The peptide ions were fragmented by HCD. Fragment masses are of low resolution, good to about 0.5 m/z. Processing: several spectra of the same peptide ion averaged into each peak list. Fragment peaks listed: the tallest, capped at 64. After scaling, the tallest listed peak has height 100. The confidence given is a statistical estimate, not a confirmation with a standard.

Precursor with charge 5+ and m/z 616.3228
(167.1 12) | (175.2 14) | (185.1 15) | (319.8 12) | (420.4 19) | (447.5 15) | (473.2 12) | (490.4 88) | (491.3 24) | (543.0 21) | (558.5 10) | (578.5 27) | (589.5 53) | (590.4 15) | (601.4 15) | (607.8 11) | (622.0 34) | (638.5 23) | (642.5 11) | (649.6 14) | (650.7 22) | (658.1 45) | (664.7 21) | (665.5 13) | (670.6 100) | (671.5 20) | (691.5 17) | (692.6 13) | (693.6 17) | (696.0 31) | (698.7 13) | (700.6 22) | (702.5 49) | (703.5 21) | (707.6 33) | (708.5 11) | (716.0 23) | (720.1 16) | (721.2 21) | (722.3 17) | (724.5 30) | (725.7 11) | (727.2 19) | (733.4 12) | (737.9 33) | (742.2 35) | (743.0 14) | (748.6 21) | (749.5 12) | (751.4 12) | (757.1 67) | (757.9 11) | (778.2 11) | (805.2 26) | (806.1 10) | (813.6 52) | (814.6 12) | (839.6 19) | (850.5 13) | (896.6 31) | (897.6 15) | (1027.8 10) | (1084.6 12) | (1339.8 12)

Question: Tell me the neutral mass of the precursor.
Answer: Neutral mass = 5 × (m/z − 1.00728) = 3076.578 Da.

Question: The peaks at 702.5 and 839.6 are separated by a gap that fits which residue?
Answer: gap=137.1; residue=histidine (H); residue mass=137.1

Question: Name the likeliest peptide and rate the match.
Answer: [+42.0106]-AANGGDHTSARPHVVLLPSAGMGHLVPFAR
Conf.: near certain, 99%
Could also be: none

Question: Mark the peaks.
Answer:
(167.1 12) b2-H2O | (175.2 14) y1 | (185.1 15) b2 | (319.8 12) none | (420.4 19) y7²⁺ | (447.5 15) none | (473.2 12) none | (490.4 88) y4 | (491.3 24) y4 13C | (543.0 21) y10²⁺ or b16³⁺ | (558.5 10) none | (578.5 27) y11²⁺ | (589.5 53) y5 | (590.4 15) y5 13C | (601.4 15) none | (607.8 11) none | (622.0 34) y12²⁺ | (638.5 23) none | (642.5 11) none | (649.6 14) none | (650.7 22) none | (658.1 45) b13²⁺ | (664.7 21) none | (665.5 13) none | (670.6 100) y13²⁺ | (671.5 20) none | (691.5 17) none | (692.6 13) none | (693.6 17) none | (696.0 31) none | (698.7 13) none | (700.6 22) none | (702.5 49) y6 | (703.5 21) y6 13C | (707.6 33) b14²⁺ | (708.5 11) none | (716.0 23) none | (720.1 16) none | (721.2 21) none | (722.3 17) none | (724.5 30) none | (725.7 11) none | (727.2 19) y14²⁺ | (733.4 12) none | (737.9 33) none | (742.2 35) none | (743.0 14) none | (748.6 21) none | (749.5 12) none | (751.4 12) none | (757.1 67) b15²⁺ | (757.9 11) none | (778.2 11) none | (805.2 26) none | (806.1 10) none | (813.6 52) b16²⁺ | (814.6 12) none | (839.6 19) y7 | (850.5 13) none | (896.6 31) y8 | (897.6 15) y8 13C | (1027.8 10) y9 | (1084.6 12) y10 | (1339.8 12) y13